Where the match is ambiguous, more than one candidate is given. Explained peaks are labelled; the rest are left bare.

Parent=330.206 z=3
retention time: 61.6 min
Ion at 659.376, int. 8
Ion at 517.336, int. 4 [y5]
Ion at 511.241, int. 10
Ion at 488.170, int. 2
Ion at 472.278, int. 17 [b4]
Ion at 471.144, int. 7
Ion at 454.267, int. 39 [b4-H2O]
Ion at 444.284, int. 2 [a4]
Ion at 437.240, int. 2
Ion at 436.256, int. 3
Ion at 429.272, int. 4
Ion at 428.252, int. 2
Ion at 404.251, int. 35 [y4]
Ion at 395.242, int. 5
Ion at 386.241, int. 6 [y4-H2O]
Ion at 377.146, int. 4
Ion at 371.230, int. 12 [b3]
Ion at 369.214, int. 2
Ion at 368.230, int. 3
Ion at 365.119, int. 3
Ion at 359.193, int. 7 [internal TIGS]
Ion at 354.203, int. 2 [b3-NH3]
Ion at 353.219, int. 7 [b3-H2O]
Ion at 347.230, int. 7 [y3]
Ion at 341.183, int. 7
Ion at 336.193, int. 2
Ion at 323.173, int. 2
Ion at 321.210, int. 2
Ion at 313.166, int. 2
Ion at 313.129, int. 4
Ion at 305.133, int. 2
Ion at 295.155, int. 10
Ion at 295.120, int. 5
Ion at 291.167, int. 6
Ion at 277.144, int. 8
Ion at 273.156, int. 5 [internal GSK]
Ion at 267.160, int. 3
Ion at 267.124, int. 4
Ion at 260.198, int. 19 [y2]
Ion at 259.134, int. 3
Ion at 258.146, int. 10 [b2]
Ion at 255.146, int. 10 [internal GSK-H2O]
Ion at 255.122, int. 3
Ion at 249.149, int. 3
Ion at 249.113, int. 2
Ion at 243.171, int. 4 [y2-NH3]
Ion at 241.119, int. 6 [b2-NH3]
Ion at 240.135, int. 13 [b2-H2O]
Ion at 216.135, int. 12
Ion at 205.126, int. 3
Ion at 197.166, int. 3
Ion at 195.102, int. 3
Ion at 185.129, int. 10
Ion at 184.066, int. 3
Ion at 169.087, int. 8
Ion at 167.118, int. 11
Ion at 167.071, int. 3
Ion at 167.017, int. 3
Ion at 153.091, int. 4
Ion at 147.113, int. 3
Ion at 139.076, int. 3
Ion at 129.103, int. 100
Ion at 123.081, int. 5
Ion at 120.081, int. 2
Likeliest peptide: KELTIGSKL
Match confidence: almost certain
Modifications: none
Explained intensity: 41%
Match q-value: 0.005
Protein: Protein S100-A6 (S100A6, P06703)
Protein positions: 40-48
Protein's organism: Homo sapiens
Observed mass: 987.596 Da
Residues whose order the peaks leave open: K1-E2, K8-L9

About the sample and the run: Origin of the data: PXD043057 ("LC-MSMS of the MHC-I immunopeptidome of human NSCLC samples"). The sample analysed here came from Homo sapiens. These peptides were analyzed without prior protease digestion. The mass spectrometer was orbitrap.